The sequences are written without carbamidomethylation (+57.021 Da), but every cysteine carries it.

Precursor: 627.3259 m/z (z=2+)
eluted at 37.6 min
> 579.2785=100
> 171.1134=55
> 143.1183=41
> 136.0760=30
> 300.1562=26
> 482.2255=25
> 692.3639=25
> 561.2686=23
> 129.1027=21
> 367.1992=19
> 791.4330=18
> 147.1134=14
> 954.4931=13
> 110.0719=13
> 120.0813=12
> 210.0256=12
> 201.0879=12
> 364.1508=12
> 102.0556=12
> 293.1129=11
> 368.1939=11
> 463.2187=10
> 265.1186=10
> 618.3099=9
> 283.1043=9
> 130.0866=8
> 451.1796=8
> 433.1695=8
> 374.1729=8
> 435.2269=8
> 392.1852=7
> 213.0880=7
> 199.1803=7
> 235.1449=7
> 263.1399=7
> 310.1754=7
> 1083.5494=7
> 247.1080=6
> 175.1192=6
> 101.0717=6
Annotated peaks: 102.0556 immonium E; 129.1027 y1-H2O; 130.0866 y1-NH3; 136.0760 immonium Y; 143.1183 a2; 147.1134 y1; 171.1134 b2; 201.0879 int. AE; 213.0880 int. PD; 235.1449 int. YV-CO; 263.1399 int. YV; 265.1186 int. EY-CO; 293.1129 int. EY; 300.1562 b3; 310.1754 y2; 364.1508 int. AEY; 367.1992 y3; 374.1729 int. EYV-H2O; 392.1852 int. EYV; 433.1695 int. PDGY; 435.2269 a4; 463.2187 b4; 482.2255 y4; 561.2686 y5-H2O; 579.2785 y5; 692.3639 y6; 791.4330 y7; 954.4931 y8
Best match: VAEYVLPDGYK
P(correct): 0.99
Lower-ranked matches: -
Theoretical neutral mass: 1252.6340 Da | Precursor mass error: +2.6 ppm | Matched intensity: 84% | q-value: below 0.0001 | Taxon: Gibberella zeae | Residues whose order the peaks leave open: V1-A2

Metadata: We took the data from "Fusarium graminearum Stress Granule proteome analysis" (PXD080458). The sample was sourced from Fusarium graminearum. Conditions of this sample: extract: stress granule-enriched fraction. The enzyme used for digestion was trypsin. These spectra were measured on Q Exactive.